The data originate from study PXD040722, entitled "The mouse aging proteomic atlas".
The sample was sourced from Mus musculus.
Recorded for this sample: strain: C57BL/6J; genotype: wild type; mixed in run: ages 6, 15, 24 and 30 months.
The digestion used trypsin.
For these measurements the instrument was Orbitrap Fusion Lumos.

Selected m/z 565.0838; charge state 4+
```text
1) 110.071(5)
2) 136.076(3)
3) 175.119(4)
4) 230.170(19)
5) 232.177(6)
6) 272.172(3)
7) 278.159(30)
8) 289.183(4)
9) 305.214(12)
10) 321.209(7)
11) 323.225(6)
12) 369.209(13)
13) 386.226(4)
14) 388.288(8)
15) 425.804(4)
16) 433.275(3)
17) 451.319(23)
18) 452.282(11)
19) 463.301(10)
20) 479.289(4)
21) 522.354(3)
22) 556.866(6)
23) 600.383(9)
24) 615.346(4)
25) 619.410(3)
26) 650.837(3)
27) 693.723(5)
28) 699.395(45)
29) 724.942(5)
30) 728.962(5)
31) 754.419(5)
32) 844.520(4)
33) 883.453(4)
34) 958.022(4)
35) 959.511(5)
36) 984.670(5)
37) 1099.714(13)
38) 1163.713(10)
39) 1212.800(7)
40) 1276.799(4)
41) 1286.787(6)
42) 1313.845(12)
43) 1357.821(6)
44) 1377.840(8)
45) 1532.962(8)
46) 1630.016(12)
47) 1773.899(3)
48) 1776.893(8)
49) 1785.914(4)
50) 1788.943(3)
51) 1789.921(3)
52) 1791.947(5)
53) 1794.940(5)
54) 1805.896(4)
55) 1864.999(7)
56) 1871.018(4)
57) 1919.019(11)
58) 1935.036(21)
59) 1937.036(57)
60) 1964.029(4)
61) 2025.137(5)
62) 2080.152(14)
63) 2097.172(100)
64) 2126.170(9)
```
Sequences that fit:
#1 (tmtpro)-FYREASSGATK(tmtpro)K(tmtpro) (confidence 90%)
Mods: a TMTpro tag on the N-terminus, a TMTpro tag on K11 and a TMTpro tag on K12 | Molecular formula: C83[13C]21H168N20[15N]6O28 | Intensity explained: 14% | Bond coverage: 9 of 11 | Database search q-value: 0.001 | Source protein: Collagen alpha-1(VI) chain (Col6a1, Q04857) | Residues: 923-934 | Taxon: Mus musculus | Order not fixed by the main ion series: G8-A9, T10-K11
Fragment assignments: immonium Y 136.076 | cleaved tag 305.214 | b3(2+) 386.226 | y1 451.319 | b1 452.282 | y5(2+) 556.866 | y6(2+) 600.383 | b2 615.346 | b3-NH3 754.419 | y3 984.670 | y7 1286.787 | y8 1357.821